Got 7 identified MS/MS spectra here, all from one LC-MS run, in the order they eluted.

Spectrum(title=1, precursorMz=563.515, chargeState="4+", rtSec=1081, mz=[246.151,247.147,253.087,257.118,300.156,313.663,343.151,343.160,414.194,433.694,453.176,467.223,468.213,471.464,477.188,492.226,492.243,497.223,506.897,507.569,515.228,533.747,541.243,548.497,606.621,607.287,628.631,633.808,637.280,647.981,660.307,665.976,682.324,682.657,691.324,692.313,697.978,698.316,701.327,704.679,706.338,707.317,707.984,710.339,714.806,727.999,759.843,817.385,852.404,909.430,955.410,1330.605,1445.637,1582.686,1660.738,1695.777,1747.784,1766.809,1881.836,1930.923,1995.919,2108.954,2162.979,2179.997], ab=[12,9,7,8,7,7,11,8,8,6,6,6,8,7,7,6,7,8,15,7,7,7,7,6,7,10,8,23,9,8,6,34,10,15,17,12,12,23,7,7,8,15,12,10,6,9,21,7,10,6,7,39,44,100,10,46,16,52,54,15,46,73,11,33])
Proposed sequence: AANLDAIHDTVHEM[Oxidation]ARDEAR
Confidence: 0.90
Next best: -
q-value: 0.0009; Observed mass: 2250.031 Da; Residues the ladder does not order: T10-H12, E13-E18, A19-R20
Peak assignments: 246.151 is y2, 497.223 is y8^2, 1330.605 is y11, 1445.637 is y12, 1582.686 is y13, 1695.777 is y14, 1766.809 is y15, 1881.836 is y16, 2108.954 is y18, 2179.997 is y19, 257.118 is b3, 714.806 is y12-NH3^2, 1930.923 is y17-CH4SO, 2162.979 is y19-NH3, 467.223 is b5-H2O, 300.156 is internal LDA, 343.160 is internal NLD, 414.194 is internal ANLD

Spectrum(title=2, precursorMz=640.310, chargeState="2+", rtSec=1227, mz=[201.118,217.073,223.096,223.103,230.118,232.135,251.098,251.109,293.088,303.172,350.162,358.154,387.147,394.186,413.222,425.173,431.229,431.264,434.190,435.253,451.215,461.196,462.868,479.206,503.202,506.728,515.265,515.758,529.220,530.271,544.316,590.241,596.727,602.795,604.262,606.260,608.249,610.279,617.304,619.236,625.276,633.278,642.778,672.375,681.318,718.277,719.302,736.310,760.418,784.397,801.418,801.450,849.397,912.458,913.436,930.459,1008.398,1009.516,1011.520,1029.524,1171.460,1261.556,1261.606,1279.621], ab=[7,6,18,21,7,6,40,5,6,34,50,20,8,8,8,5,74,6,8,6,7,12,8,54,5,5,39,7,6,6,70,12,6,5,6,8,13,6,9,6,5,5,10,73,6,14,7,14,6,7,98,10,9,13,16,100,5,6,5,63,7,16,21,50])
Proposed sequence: SYVEEQLQAGR
Confidence: 0.99
Next best: -
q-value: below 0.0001; Observed mass: 1278.605 Da; Residues the ladder does not order: S1-Y2, G10-R11
Peak assignments: 232.135 is y2, 303.172 is y3, 431.229 is y4, 544.316 is y5, 672.375 is y6, 801.418 is y7, 930.459 is y8, 1029.524 is y9, 515.265 is y9^2, 251.098 is b2, 350.162 is b3, 479.206 is b4, 608.249 is b5, 736.310 is b6, 849.397 is b7, 413.222 is y4-H2O, 784.397 is y7-NH3, 912.458 is y8-H2O, 913.436 is y8-NH3, 1011.520 is y9-H2O, 461.196 is b4-H2O, 590.241 is b5-H2O, 223.103 is a2, 451.215 is a4, 1279.621 is p, 387.147 is internal EEQ

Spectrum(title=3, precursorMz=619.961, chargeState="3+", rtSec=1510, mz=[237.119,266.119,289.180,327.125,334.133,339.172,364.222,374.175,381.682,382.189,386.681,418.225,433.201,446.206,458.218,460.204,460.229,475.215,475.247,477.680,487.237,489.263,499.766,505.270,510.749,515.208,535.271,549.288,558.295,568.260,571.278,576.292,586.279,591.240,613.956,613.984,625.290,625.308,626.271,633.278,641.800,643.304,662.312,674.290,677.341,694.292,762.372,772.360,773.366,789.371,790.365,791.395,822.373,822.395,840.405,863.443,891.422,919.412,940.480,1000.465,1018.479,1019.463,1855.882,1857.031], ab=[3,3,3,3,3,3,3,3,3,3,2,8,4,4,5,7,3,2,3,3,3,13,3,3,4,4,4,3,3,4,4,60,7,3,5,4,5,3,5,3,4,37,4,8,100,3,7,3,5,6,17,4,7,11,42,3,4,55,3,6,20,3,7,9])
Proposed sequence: KAEEQGFEVYTSAEAAK
Confidence: 0.99
Next best: -
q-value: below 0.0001; Observed mass: 1856.861 Da; Residues the ladder does not order: K1-E4, A15-K17
Peak assignments: 289.180 is y3, 418.225 is y4, 489.263 is y5, 576.292 is y6, 677.341 is y7, 339.172 is y7^2, 840.405 is y8, 458.218 is b4, 586.279 is b5, 643.304 is b6, 790.365 is b7, 919.412 is b8, 460.204 is b8^2, 1018.479 is b9, 641.800 is b11^2, 558.295 is y6-H2O, 822.395 is y8-H2O, 568.260 is b5-H2O, 625.290 is b6-H2O, 626.271 is b6-NH3, 772.360 is b7-H2O, 386.681 is b7-H2O^2, 1000.465 is b9-H2O, 633.278 is b11-NH3^2, 762.372 is a7, 613.956 is p-H2O^3

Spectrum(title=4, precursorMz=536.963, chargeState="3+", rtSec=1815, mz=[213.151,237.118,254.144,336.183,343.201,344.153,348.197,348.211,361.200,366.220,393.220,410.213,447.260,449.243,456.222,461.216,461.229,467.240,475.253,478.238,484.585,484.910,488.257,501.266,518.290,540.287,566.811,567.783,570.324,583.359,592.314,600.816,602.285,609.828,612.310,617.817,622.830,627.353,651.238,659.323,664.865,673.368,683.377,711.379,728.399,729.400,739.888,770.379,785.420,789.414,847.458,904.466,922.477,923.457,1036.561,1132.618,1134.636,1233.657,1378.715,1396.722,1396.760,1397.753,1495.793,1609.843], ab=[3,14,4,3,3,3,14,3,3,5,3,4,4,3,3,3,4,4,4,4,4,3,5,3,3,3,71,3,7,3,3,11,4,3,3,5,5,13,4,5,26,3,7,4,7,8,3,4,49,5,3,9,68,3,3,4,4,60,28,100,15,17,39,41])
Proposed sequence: IVYTPLHGTGNIPAR
Confidence: 0.99
Next best: -
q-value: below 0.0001; Observed mass: 1607.867 Da; Residues the ladder does not order: G10-R15
Peak assignments: 627.353 is y6, 728.399 is y7, 785.420 is y8, 922.477 is y9, 518.290 is y10^2, 1132.618 is y11, 566.811 is y11^2, 1233.657 is y12, 1396.722 is y13, 1495.793 is y14, 711.379 is y7-NH3, 904.466 is y9-H2O, 1378.715 is y13-H2O, 739.888 is y14-NH3^2, 673.368 is b13-H2O^2, 475.253 is internal YTPL

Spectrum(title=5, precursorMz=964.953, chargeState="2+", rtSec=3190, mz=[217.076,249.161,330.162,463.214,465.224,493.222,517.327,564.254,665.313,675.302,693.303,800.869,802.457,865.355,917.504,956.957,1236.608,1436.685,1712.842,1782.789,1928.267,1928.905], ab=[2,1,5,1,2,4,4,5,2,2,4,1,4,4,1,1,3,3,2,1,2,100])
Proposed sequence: TDLYAEGDFDGIDKLEK
Confidence: 0.99
Next best: -
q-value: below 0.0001; Observed mass: 1927.891 Da; Residues the ladder does not order: T1-D2, G7-D8, G11-D13, K14-E16
Peak assignments: 517.327 is y4, 802.457 is y7, 917.504 is y8, 1236.608 is y11, 1436.685 is y13, 1712.842 is y15, 217.076 is b2, 330.162 is b3, 493.222 is b4, 564.254 is b5, 693.303 is b6, 865.355 is b8, 1782.789 is b16, 675.302 is b6-H2O, 665.313 is a6, 1928.905 is p, 463.214 is internal DLYA

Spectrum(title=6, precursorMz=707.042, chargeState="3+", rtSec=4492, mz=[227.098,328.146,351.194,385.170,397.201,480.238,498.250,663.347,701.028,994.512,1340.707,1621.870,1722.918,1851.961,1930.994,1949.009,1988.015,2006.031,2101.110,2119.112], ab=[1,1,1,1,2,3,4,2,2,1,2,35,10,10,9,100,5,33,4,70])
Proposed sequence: LGPETPLAMDRFPYLALSK
Confidence: 0.90
Next best: -
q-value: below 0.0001; Source protein: Intestinal-type alkaline phosphatase (ALPI, P09923); Protein's organism: Homo sapiens; Observed mass: 2118.104 Da; Residues the ladder does not order: P6-A8, M9-K19
Peak assignments: 1340.707 is y11, 1621.870 is y14, 1722.918 is y15, 1851.961 is y16, 1949.009 is y17, 2006.031 is y18, 498.250 is b5, 1930.994 is y17-H2O, 1988.015 is y18-H2O, 994.512 is y18-H2O^2, 2119.112 is p, 385.170 is internal GPET

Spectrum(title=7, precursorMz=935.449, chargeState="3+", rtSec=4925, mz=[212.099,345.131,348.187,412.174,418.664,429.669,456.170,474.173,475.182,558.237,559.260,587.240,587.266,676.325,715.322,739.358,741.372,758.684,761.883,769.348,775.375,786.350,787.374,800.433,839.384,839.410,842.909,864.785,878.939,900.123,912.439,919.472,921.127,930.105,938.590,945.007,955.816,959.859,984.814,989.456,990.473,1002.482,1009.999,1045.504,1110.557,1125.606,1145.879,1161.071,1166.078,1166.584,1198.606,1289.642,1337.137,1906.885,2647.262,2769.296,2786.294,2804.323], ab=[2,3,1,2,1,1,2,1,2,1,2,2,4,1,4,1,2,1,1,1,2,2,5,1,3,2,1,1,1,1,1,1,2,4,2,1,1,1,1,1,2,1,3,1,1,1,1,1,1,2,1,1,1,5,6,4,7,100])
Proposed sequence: ASADELQAIIDEAWKNPEFQEASKN
Confidence: 0.90
Next best: -
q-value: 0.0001; Observed mass: 2803.325 Da; Residues the ladder does not order: A1-E5, I9-D11, E12-A13, W14-F19, Q20-A22, S23-N25
Peak assignments: 348.187 is y3, 676.325 is y6, 739.358 is y12^2, 839.410 is y14^2, 1009.999 is y17^2, 1045.504 is y18^2, 1166.078 is y20^2, 587.266 is b6, 715.322 is b7, 786.350 is b8, 456.170 is b5-H2O, 769.348 is b8-NH3, 2804.323 is p, 1166.584 is y20^2 13C

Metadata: The digestion used trypsin.